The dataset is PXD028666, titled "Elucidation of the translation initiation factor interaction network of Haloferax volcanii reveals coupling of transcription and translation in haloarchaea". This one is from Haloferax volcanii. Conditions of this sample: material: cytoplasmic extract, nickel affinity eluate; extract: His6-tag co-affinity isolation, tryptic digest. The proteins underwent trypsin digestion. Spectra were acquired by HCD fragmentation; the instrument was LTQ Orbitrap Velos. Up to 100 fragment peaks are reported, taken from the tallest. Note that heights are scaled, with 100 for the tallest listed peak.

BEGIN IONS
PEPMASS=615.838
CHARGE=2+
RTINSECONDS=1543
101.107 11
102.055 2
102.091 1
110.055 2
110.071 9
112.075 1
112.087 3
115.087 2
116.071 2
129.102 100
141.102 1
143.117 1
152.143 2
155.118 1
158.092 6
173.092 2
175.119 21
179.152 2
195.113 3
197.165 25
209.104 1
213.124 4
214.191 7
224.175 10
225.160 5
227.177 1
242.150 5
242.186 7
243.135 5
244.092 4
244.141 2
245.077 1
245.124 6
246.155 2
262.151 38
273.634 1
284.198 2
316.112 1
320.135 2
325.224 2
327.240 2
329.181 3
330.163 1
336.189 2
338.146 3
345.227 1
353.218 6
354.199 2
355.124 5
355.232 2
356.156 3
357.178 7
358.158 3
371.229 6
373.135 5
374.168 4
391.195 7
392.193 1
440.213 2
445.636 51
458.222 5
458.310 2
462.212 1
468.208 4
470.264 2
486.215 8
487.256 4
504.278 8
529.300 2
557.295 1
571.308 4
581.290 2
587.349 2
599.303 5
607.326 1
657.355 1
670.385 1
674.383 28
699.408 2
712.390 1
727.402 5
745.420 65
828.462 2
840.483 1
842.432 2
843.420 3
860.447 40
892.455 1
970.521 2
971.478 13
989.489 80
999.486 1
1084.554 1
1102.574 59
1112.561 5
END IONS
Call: KLEDAGLIESR
ID confidence: 0.99
Other possibilities: none
Mods: none; Formula: C52H91N15O19; Calculated mass: 1229.6616 Da; Bond coverage: 9 of 10; Species: Haloferax volcanii; Neutral mass: 1229.661 Da; Order not fixed by the main ion series: G6-L7
Fragment ions:
175.119	y1
262.151	y2
391.195	y3
504.278	y4
674.383	y6
745.420	y7
860.447	y8
989.489	y9
1102.574	y10
242.186	b2
371.229	b3
557.295	b5
727.402	b7
840.483	b8
158.092	y1-NH3
244.141	y2-H2O
245.124	y2-NH3
374.168	y3-NH3
487.256	y4-NH3
657.355	y6-NH3
329.181	y6-NH3 2+
842.432	y8-H2O
843.420	y8-NH3
971.478	y9-H2O
1084.554	y10-H2O
224.175	b2-H2O
225.160	b2-NH3
353.218	b3-H2O
354.199	b3-NH3
101.107	a1
214.191	a2
529.300	a5
699.408	a7
607.326	precursor-NH3 2+
227.177	internal LI
242.150	internal AGL
243.135	internal LE
244.092	internal DAG
245.077	internal ED
284.198	internal GLI
316.112	internal EDA
355.232	internal AGLI
357.178	internal DAGL
358.158	internal LED
373.135	internal EDAG
102.055	imm(E)
112.087	imm(R-NH3)